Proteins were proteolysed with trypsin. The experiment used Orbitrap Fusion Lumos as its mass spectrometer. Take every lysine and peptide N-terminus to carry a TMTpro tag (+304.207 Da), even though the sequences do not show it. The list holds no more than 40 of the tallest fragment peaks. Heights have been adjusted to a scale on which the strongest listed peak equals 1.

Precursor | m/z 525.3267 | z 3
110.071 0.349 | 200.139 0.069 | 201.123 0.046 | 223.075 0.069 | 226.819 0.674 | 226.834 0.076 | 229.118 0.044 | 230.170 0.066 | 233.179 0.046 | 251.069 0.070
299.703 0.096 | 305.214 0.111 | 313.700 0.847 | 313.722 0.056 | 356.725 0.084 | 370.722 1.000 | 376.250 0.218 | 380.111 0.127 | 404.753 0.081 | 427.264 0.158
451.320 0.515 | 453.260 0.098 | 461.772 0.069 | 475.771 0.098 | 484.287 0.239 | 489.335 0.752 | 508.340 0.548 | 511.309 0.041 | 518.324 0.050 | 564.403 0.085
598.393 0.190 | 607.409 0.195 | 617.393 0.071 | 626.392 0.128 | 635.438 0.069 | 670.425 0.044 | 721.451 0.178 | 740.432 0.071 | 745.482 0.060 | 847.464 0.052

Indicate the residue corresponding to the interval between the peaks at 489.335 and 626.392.
Measured gap 137.057 versus residue mass 137.059: a match to histidine (H).

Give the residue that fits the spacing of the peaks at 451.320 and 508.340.
For a gap of 57.020, the match is glycine (G), with residue mass 57.021.

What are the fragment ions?
imm(H) (110.071) | cleaved tag (305.214) | b3++ (313.700) | b4++ (370.722) | b1+ (376.250) | b5++ (427.264) | y1+ (451.320) | b6-NH3++ (475.771) | b6++ (484.287) | b2+ (489.335) | y2+ (508.340) | a3+ (598.393) | y3+ (607.409) | b3+ (626.392) | y4+ (721.451) | b4+ (740.432)

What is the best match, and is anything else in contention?
ALHNLNVGK - firm, 99%

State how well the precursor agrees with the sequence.
Calculated m/z: 525.3272; error: -0.9 ppm.

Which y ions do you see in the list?
y1, y2, y3 and y4.

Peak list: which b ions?
b1, b2, b3, b4, b5 and b6.